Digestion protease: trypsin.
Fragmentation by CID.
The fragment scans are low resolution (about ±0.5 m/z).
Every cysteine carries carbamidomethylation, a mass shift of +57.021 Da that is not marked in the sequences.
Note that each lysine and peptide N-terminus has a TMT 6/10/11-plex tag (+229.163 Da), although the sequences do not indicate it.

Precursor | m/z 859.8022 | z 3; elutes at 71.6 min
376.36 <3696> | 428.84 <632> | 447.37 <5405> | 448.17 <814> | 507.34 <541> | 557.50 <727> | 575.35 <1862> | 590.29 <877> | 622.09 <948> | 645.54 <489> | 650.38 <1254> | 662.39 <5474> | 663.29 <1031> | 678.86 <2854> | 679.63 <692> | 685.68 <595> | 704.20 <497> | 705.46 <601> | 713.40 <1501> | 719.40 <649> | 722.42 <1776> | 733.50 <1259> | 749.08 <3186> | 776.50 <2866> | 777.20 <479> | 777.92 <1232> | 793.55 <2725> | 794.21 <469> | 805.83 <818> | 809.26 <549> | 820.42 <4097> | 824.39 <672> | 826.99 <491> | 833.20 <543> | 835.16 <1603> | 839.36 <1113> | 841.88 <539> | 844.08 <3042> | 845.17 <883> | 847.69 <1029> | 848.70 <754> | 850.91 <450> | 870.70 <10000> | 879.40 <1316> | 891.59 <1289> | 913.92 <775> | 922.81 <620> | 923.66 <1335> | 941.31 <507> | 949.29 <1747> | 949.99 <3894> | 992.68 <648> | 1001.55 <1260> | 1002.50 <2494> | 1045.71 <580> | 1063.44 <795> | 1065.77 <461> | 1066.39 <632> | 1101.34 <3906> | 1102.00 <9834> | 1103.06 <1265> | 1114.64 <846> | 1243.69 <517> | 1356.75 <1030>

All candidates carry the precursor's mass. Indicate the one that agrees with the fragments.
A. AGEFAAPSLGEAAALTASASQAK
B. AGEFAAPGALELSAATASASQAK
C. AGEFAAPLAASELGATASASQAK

Pick B, AGEFAAPGALELSAATASASQAK. The counts of b and y ions that match are 12 for A, 17 for B and 12 for C.

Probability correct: 99%
Fragment assignments:
870.70,b17-H2O++
1102.00,b22++
662.39,y4
447.37,y2
820.42,y6
376.36,y1
749.08,b14-H2O++
844.08,b16++
776.50,b6
678.86,b12++
793.55,b15++
1002.50,b20++
575.35,y3
722.42,b13++
835.16,b16-H2O++
713.40,b13-H2O++
879.40,b17++
891.59,y7
1001.55,b9
733.50,y5
663.29,y4 isotope
1356.75,b12
1114.64,b10
448.17,y2 isotope
557.50,y3-H2O
824.39,y15++
992.68,y8
705.46,b5
1045.71,y9-H2O
1243.69,b11